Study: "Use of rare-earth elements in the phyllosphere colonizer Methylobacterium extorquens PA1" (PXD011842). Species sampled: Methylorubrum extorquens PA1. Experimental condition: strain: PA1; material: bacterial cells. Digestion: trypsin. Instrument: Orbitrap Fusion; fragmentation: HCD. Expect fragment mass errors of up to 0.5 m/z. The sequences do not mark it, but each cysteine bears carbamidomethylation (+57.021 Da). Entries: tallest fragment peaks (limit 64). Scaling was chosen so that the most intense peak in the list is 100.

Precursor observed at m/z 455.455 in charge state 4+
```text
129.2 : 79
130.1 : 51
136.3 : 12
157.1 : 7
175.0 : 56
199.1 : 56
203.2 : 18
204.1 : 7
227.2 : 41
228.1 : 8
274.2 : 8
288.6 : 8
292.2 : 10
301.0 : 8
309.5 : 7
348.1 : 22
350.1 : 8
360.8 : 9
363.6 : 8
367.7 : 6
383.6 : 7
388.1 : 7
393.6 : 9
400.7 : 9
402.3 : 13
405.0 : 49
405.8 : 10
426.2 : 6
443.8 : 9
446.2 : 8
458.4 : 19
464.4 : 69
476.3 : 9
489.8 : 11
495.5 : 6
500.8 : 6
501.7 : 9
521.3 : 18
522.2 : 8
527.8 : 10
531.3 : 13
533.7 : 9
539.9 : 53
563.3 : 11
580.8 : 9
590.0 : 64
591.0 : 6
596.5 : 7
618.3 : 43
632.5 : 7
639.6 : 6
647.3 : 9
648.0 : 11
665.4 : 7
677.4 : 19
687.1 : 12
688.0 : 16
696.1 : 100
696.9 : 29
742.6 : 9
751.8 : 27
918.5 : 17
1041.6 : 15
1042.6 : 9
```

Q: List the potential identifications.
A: MAPEPDHGEESYKGSGK
Probability correct: 0.99

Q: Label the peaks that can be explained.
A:
| m/z | ion |
|---|---|
| 129.2 | y1-H2O |
| 136.3 | imm Y |
| 175.0 | a2 or y4(2+) |
| 203.2 | b2 |
| 274.2 | y3-NH3 |
| 348.1 | y4 or y10(3+) |
| 458.4 | y5-H2O or y13-H2O(3+) |
| 464.4 | y13(3+) |
| 476.3 | y5 |
| 521.3 | y10(2+) |
| 539.9 | y15(3+) |
| 590.0 | y11(2+) |
| 639.6 | y6 |
| 647.3 | y12(2+) |
| 687.1 | y13-H2O(2+) |
| 696.1 | y13(2+) |
| 1041.6 | y10 |
| 1042.6 | y10 iso1 |

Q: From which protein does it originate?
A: SDR family oxidoreductase (KEC54_23560, A0AAX3WCW7), residues 27 to 43 (not unique: other genes encoding it, 1).